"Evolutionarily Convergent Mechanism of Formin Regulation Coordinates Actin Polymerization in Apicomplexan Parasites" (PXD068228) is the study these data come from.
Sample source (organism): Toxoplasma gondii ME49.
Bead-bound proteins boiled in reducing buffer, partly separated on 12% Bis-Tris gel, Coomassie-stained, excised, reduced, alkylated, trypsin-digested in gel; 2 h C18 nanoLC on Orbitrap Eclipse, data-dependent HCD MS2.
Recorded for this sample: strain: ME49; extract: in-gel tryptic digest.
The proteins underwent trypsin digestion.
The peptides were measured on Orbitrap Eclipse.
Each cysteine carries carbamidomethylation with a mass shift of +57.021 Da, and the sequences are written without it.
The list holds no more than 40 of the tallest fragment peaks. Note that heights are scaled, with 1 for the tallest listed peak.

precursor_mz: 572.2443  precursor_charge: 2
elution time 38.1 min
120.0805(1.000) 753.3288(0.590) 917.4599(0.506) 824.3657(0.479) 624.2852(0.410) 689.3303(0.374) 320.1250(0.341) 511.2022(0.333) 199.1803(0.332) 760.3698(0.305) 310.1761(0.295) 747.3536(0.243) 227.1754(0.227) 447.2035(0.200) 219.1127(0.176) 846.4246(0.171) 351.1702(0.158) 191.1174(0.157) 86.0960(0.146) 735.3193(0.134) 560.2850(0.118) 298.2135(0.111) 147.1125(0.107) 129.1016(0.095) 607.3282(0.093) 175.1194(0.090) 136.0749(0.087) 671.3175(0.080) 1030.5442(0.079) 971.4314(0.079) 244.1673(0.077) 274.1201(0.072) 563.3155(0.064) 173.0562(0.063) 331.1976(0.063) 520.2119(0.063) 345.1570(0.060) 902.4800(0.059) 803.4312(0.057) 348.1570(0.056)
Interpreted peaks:
147.1125 → y1
351.1702 → y3
511.2022 → y4
624.2852 → y5
753.3288 → y6
824.3657 → y7
971.4314 → y8
173.0562 → b2
320.1250 → b3
129.1016 → y1-18
447.2035 → y4-64
560.2850 → y5-64
689.3303 → y6-64
735.3193 → y6-18
760.3698 → y7-64
191.1174 → int(FA-28)
219.1127 → int(FA)
274.1201 → int(LC)
348.1570 → int(FAE)
86.0960 → immonium L/I
120.0805 → immonium F
Putative IDs:
1. GDFAELCM(+15.99)GK | 0.99
Theoretical neutral mass: 1142.4736 Da; Intensity explained: 66%; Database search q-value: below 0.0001; Protein: Uncharacterized protein (TGME49_314480, S8ER74)
Apparently also in the isolation window: LLAVSEAESPK, 2+, precursor 572.32. Ions: b2 227.1754, y2 244.1673, b3 298.2135, y3 331.1976, y7 747.3536, y8 846.4246, y9 917.4599, y10 1030.5442